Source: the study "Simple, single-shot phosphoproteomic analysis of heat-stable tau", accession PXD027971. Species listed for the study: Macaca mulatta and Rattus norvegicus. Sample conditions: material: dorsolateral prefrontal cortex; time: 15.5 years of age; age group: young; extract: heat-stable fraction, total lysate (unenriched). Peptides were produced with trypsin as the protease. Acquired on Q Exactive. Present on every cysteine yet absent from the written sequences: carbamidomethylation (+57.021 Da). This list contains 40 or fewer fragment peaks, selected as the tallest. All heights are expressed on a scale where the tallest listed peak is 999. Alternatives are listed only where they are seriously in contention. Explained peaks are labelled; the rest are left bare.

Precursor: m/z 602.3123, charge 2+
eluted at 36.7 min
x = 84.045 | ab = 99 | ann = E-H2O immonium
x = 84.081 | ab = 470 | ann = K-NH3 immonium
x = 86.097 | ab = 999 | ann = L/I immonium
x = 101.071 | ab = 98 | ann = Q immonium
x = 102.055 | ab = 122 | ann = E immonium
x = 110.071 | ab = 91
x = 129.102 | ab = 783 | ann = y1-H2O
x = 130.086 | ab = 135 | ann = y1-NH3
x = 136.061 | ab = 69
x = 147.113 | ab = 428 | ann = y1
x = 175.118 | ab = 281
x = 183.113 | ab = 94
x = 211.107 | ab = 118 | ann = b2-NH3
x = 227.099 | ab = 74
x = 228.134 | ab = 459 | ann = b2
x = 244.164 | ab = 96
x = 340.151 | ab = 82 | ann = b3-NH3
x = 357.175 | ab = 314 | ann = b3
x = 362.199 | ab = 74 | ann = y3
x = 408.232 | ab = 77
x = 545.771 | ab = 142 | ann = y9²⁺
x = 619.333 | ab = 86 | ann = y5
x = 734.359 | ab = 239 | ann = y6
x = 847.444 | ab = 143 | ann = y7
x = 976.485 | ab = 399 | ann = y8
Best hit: LNEIDKESQK 99%
Mods: none
Molecular formula: C50H86N14O20
Calculated monoisotopic mass: 1202.6143 Da
Precursor error: -3.5 ppm
Bond coverage: 7 of 9
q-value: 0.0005
Precursor neutral mass: 1202.610 Da